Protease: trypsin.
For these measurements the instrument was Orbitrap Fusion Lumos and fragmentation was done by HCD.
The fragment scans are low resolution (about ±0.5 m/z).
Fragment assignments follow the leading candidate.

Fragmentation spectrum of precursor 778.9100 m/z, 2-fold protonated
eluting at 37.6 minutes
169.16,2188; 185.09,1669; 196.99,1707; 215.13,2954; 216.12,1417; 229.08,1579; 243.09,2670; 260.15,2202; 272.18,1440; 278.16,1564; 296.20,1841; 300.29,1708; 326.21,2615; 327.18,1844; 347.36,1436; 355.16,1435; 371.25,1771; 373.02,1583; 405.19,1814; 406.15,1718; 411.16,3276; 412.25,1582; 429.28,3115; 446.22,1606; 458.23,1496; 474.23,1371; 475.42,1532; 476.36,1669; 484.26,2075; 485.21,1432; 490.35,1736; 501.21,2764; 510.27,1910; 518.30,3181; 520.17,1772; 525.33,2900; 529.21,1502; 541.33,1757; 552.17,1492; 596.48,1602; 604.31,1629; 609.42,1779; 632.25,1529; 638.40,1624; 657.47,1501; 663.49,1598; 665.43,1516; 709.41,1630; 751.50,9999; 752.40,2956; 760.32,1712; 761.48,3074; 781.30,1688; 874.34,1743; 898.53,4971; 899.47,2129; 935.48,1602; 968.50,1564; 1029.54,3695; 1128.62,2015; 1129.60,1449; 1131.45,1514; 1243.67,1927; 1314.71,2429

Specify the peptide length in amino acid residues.
The peptide is 14 residues long.

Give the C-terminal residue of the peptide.
K (lysine).

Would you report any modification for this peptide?
No, nothing to report.

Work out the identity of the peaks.
347.36	y3 +LSK
484.26	y4 +H
541.33	y5 +G
751.50	y7 +PI
898.53	y8 +F
1029.54	y9 +M
1128.62	y10 +V
1243.67	y11 +D
1314.71	y12 +A
243.09	b2 +EL
429.28	b4 +AD
296.20	b3-H2O
411.16	b4-H2O
510.27	b5-H2O
215.13	a2
752.40	y7 M+1
899.47	y8 M+1
1129.60	y10 M+1

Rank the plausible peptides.
ELADVMFPIGHLSK, almost certain

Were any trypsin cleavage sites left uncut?
It has none.

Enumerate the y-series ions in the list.
y3, y4, y5, y7, y8, y9, y10, y11 and y12.